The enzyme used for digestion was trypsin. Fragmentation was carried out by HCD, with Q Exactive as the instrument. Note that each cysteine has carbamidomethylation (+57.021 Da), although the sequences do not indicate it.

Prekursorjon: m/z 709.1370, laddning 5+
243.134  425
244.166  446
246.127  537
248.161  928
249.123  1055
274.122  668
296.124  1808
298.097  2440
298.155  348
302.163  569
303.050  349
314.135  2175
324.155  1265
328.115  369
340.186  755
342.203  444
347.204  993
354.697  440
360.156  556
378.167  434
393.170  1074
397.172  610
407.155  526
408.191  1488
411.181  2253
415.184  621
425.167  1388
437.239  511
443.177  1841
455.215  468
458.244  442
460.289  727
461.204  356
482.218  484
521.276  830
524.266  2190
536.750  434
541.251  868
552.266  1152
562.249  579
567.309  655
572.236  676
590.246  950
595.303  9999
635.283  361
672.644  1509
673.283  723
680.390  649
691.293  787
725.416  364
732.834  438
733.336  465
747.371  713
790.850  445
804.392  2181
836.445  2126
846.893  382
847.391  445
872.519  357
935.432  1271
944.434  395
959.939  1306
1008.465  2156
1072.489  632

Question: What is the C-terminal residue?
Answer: Lysine, i.e. K.

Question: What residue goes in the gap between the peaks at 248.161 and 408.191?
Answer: Measured gap 160.030 versus residue mass 160.031: a match to cysteine (C) with carbamidomethylation.

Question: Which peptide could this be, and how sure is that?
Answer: HCILAIQPDTEFTPPELDASSFHMGPELCTK
Conf.: near certain, 99%

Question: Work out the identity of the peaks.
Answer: internal EL = 243.134, internal CI-CO = 246.127, y2 = 248.161, internal FT = 249.123, internal CI = 274.122, internal PDT-H2O = 296.124, b2 = 298.097, b5^2 = 298.155, internal PDT = 314.135, internal PPE = 324.155, internal PEL = 340.186, b6^2 = 354.697, internal TEF-H2O = 360.156, internal TEF = 378.167, b3-H2O = 393.170, y3 = 408.191, b3 = 411.181, internal PPEL = 437.239, internal PDTE = 443.177, internal PELD = 455.215, b8-H2O^2 = 458.244, y4 = 521.276, b4 = 524.266, y9^2 = 536.750, internal PPELD = 552.266, a5 = 567.309, internal PDTEF = 590.246, b5 = 595.303, y18^3 = 672.644, internal PDTEFT = 691.293, y13^2 = 732.834, y13^2 M+1 = 733.336, y6 = 747.371, y7 = 804.392, b7 = 836.445, y15^2 = 846.893, y15^2 M+1 = 847.391, y8 = 935.432, y17^2 = 959.939, y18^2 = 1008.465, y9 = 1072.489